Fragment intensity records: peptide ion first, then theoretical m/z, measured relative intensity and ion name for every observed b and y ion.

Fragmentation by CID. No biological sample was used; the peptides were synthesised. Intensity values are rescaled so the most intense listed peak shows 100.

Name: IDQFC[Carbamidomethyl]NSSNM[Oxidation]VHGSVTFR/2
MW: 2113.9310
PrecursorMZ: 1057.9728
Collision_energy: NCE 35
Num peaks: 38
322.187 5 y2
357.177 2 b3
423.235 23 y3
504.245 6 b4
522.303 9 y4
525.263 1 y9++
609.336 13 y5
664.276 4 b5
666.357 97 y6
669.317 1 y12++
725.298 1 b12++
726.338 5 y13++
753.809 1 b13++
778.319 3 b6
803.416 100 y7
806.354 8 y14++
846.859 1 b15++
865.351 7 b7
879.888 8 y15++
902.484 30 y8
943.917 87 y16++
952.383 2 b8
1049.520 50 y9
1066.426 1 b9
1163.563 10 y10
1213.461 4 b10
1250.595 18 y11
1312.530 6 b11
1337.627 15 y12
1449.589 34 b12
1451.670 24 y13
1506.610 8 b13
1593.642 4 b14
1611.700 9 y14
1692.710 8 b15
1758.769 2 y15
1793.758 3 b16
1940.827 4 b17

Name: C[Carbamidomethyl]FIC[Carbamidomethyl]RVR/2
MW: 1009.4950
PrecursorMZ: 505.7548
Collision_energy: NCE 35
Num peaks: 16
175.119 79 y1
274.187 35 y2
295.663 5 y4++
308.106 100 b2
352.205 14 y5++
369.165 10 b5++
418.699 7 b6++
421.190 53 b3
425.739 26 y6++
430.288 18 y3
581.221 6 b4
590.319 36 y4
703.403 29 y5
737.322 70 b5
836.391 99 b6
850.472 2 y6

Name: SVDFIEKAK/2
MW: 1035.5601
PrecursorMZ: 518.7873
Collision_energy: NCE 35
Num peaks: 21
147.113 1 y1
187.108 17 b2
218.150 4 y2
238.147 1 y4++
294.689 1 y5++
302.135 21 b3
346.245 14 y3
368.224 5 y6++
410.216 1 b7++
425.737 63 y7++
449.203 8 b4
475.271 37 y8++
475.287 37 y4
562.287 3 b5
588.372 34 y5
691.330 5 b6
735.440 37 y6
819.425 1 b7
850.467 100 y7
890.462 10 b8
949.535 1 y8